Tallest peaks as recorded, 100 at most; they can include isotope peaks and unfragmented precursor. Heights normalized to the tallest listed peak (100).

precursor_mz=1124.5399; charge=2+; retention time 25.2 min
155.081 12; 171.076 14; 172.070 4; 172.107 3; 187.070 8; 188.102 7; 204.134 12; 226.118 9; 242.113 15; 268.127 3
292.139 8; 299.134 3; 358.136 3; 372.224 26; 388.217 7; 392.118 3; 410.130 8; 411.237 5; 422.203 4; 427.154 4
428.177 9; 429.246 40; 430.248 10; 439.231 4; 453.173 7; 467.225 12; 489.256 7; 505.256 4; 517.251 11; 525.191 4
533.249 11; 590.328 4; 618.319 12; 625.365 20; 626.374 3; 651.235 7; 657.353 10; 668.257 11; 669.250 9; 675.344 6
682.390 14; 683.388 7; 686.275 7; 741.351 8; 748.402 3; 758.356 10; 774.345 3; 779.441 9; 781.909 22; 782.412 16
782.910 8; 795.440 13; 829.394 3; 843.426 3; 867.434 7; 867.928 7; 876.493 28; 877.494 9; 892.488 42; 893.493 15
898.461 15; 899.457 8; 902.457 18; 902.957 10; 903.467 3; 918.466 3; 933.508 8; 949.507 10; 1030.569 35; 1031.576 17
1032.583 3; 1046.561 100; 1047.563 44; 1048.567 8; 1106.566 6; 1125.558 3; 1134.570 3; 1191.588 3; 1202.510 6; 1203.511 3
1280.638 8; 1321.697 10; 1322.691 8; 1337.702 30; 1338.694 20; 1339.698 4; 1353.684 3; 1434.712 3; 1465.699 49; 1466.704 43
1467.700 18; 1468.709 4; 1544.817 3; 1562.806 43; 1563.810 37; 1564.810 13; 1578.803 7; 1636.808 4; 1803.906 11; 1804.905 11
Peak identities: 204.134 (y2 +GK); 372.224 (y4 +PA); 429.246 (y5 +G); 625.365 (y7 +PV); 682.390 (y8 +G); 795.440 (y9 +P[+15.9949]); 892.488 (y10 +P); 949.507 (y11 +G); 1046.561 (y12 +P); 1337.702 (y15 +PGH); 1562.806 (y18 +PGA); 781.909 (y18++); 1803.906 (y21 +P[+15.9949]GA); 902.457 (y21++); 187.070 (b2 +GE); 358.136 (b4 +NG); 686.275 (b8); 1202.510 (b14); 427.154 (b5-H2O); 668.257 (b8-H2O); 669.250 (b8-NH3); 155.081 (internal PG); 171.076 (internal P[+15.9949]G); 172.070 (internal NG); 226.118 (internal GAP); 242.113 (internal P[+15.9949]GA); 268.127 (internal GPP[+15.9949]); 292.139 (internal PGH); 422.203 (internal PGPP[+15.9949]G); 467.225 (internal P[+15.9949]GAPGA); 517.251 (internal PGAPGH); 430.248 (y5 isotope); 626.374 (y7 isotope); 683.388 (y8 isotope); 782.412 (y18++ isotope); 782.910 (y18++ 2nd isotope); 893.493 (y10 isotope); 902.957 (y21++ isotope); 903.467 (y21++ 2nd isotope); 1047.563 (y12 isotope); 1048.567 (y12 2nd isotope); 1203.511 (b14 isotope); 1338.694 (y15 isotope); 1339.698 (y15 2nd isotope); 1563.810 (y18 isotope); 1564.810 (y18 2nd isotope); 1804.905 (y21 isotope)
Candidate: GENGSP[+15.9949]GAPGAPGHPGPP[+15.9949]GPVGPAGK (0.50); else GENGSP[+15.9949]GAPGAPGHP[+15.9949]GPPGPVGPAGK (0.20); else none of these (0.30)
Measured neutral mass: 2247.065 Da

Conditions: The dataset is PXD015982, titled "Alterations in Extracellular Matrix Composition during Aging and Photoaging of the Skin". Species of origin: Homo sapiens. Conditions of this sample: material: skin, inner arm (sun-protected); extract: insoluble ECM fraction (CNBr digest). Enzyme used for proteolysis: trypsin. Instrument = LTQ Orbitrap Velos; fragmentation = HCD.